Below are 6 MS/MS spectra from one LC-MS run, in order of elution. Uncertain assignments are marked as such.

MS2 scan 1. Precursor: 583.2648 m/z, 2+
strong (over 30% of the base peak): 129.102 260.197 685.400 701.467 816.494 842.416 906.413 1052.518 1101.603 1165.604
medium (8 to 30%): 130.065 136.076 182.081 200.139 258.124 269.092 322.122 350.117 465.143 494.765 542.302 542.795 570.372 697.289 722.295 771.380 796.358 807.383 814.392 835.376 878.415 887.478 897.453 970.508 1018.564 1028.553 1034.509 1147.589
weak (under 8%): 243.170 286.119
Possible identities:
  VPFDHAESTY | possible, 60%
Matched peaks:
m/z 136.076: immonium Y
m/z 182.081: y1
m/z 796.358: b7

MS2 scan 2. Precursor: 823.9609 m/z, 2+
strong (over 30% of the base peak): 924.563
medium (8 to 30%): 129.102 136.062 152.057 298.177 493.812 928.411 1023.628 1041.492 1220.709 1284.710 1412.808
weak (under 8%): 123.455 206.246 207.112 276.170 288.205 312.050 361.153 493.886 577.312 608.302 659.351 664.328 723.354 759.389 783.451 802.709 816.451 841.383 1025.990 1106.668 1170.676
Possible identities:
  SFKNM[Oxidation]VPQQALVIR | probable, 90%
Backbone bonds with an ion: 6 of 13
Matched peaks:
m/z 207.112: a2
m/z 276.170: internal FK
m/z 288.205: y2
m/z 361.153: internal NM[Oxidation]V
m/z 659.351: b6-CH4SO
m/z 723.354: b6
m/z 924.563: y8
m/z 1023.628: y9
m/z 1106.668: y10-CH4SO
m/z 1170.676: y10
m/z 1220.709: y11-CH4SO
m/z 1284.710: y11
m/z 1412.808: y12

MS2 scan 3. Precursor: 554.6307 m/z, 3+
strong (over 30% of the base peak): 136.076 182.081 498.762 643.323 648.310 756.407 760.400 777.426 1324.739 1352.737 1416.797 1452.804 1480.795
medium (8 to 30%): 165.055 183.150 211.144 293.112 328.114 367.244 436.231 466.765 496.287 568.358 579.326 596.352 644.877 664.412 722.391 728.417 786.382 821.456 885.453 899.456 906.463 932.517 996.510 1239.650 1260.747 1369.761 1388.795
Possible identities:
  RPLEM[Oxidation]IEPRTLQY | confident, 99%
Backbone bonds with an ion: 8 of 12 | From protein: Small ribosomal subunit protein uS9 (RPS16, P62249)
Matched peaks:
m/z 136.076: immonium Y
m/z 182.081: y1
m/z 183.150: internal PL-CO
m/z 211.144: internal PL
m/z 293.112: y2-NH3
m/z 367.244: b3
m/z 496.287: b4
m/z 579.326: b5-CH4SO
m/z 596.352: internal PRTLQ
m/z 643.323: b5
m/z 756.407: b6
m/z 760.400: y6-NH3
m/z 777.426: y6
m/z 821.456: b7-CH4SO
m/z 885.453: b7
m/z 906.463: y7
m/z 1239.650: b10
m/z 1324.739: a11
m/z 1352.737: b11
m/z 1416.797: b12-CH4SO
m/z 1452.804: a12
m/z 1480.795: b12

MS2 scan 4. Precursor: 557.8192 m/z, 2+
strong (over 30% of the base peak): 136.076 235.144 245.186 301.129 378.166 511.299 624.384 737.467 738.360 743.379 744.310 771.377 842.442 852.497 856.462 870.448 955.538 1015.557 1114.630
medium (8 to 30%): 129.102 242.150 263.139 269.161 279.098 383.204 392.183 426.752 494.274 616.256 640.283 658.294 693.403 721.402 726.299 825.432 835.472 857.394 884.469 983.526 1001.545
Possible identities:
  VYDLLKNHL | confident, 99%
Backbone bonds with an ion: 8 of 8 | From protein: M-phase phosphoprotein 8 (MPHOSPH8, Q99549)
Matched peaks:
m/z 136.076: immonium Y
m/z 235.144: a2
m/z 263.139: b2
m/z 269.161: y2
m/z 279.098: internal YD
m/z 378.166: b3
m/z 383.204: y3
m/z 392.183: internal YDL
m/z 426.752: y7(2+)
m/z 494.274: y4-NH3
m/z 511.299: y4
m/z 624.384: y5
m/z 737.467: y6
m/z 835.472: y7-NH3
m/z 852.497: y7
m/z 955.538: a8
m/z 983.526: b8
m/z 1015.557: y8
m/z 1114.630: precursor

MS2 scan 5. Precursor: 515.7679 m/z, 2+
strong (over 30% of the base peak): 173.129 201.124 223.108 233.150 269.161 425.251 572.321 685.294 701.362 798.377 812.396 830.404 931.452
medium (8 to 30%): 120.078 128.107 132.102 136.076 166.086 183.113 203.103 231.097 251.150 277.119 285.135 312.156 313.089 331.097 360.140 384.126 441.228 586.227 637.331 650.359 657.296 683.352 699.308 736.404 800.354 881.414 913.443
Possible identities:
  VTEEFGVHL | confident, 99%
Backbone bonds with an ion: 7 of 8 | From protein: Importin-9 (IPO9, Q96P70)
Matched peaks:
m/z 132.102: y1
m/z 173.129: a2
m/z 183.113: b2-H2O
m/z 201.124: b2
m/z 203.103: internal TE-CO
m/z 231.097: internal TE
m/z 251.150: y2-H2O
m/z 269.161: y2
m/z 277.119: internal EF
m/z 312.156: b3-H2O
m/z 360.140: internal TEE
m/z 425.251: y4
m/z 441.228: internal FGVH
m/z 572.321: y5
m/z 683.352: y6-H2O
m/z 701.362: y6
m/z 812.396: y7-H2O
m/z 830.404: y7
m/z 881.414: b8-H2O
m/z 913.443: y8-H2O
m/z 931.452: y8

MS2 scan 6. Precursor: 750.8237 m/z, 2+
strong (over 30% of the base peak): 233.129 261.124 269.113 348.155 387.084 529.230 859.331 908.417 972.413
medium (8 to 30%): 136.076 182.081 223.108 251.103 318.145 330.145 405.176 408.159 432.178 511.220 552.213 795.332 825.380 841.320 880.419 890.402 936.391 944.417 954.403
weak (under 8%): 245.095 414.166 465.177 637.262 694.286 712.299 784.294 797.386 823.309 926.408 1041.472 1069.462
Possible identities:
  M[Oxidation]PYGSSYGIPYSY | confident, 99%
Backbone bonds with an ion: 9 of 12 | From protein: PAX3- and PAX7-binding protein 1 (PAXBP1, Q9Y5B6)
Matched peaks:
m/z 136.076: immonium Y
m/z 182.081: y1
m/z 233.129: internal PY-CO
m/z 245.095: b2
m/z 251.103: y2-H2O
m/z 261.124: internal PY
m/z 269.113: y2
m/z 318.145: internal PYG
m/z 330.145: internal PYS-H2O
m/z 348.155: internal PYS
m/z 405.176: internal PYGS
m/z 408.159: b3
m/z 414.166: y3-H2O
m/z 432.178: y3
m/z 465.177: b4
m/z 511.220: y4-H2O
m/z 529.230: y4
m/z 552.213: b5
m/z 784.294: b7-H2O
m/z 795.332: b8-CH4SO
m/z 841.320: b8-H2O
m/z 859.331: b8
m/z 908.417: b9-CH4SO
m/z 944.417: a9
m/z 954.403: b9-H2O
m/z 972.413: b9
m/z 1041.472: a10
m/z 1069.462: b10

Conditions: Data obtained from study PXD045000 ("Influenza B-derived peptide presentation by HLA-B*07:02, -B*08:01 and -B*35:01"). Sample source (organism): Homo sapiens. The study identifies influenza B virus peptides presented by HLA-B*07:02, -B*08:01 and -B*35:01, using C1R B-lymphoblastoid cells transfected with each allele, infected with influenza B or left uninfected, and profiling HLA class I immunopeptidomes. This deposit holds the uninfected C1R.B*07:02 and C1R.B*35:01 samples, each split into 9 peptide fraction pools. Conditions of this sample: strain: C1R.B*35:01; material: B-lymphoblastoid cells; genotype: transfected with HLA-B*35:01; treatment: uninfected; extract: HLA class I peptides immunopurified with W6/32 antibody; fraction: pool 3. Take into account that no protease digestion was applied to these peptides. The instrument used was Q Exactive.